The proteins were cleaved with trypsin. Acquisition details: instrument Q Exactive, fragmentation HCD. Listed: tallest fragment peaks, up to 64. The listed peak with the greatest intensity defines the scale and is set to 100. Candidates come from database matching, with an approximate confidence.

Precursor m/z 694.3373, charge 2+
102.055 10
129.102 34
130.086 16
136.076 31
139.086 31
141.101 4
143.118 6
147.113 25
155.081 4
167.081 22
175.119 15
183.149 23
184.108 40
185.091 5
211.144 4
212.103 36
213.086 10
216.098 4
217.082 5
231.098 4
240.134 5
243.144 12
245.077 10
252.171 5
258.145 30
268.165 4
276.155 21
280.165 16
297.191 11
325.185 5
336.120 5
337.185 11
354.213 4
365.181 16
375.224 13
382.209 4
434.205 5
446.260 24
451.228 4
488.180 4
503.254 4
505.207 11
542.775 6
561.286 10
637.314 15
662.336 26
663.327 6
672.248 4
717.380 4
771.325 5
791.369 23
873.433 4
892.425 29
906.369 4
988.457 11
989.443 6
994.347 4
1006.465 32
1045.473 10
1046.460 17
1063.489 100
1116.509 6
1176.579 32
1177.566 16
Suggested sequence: (cam)-GPLGNTETDAVEK, 0.85
Modifications: carbamidomethylation on the N-terminus
Calculated monoisotopic mass: 1386.6627 Da
Precursor mass error: -1.9 ppm
Share of listed intensity explained: 69%
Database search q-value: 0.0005
Precursor neutral mass: 1386.660 Da
Interpreted peaks: 1063.489 [y10]; 184.108 [a2]; 212.103 [b2]; 129.102 [y1-18]; 1176.579 [y11]; 1006.465 [y9]; 258.145 [y2-18]; 892.425 [y8]; 662.336 [y6]; 147.113 [y1]; 446.260 [y4]; 183.149 [internal PL-28]; 791.369 [y7]; 276.155 [y2]; 1046.460 [y10-17]; 130.086 [y1-17]; 637.314 [y12^2]; 375.224 [y3]; 988.457 [y9-18]; 297.191 [a3]; 102.055 [Imm-E]; 1045.473 [y10-18]; 561.286 [y5]; 213.086 [internal TE-18]; 989.443 [y9-17]; 325.185 [b3]; 217.082 [internal TD]; 354.213 [a4]; 268.165 [internal PLG]; 211.144 [internal PL]; 382.209 [b4]; 231.098 [internal TE]; 216.098 [internal NT]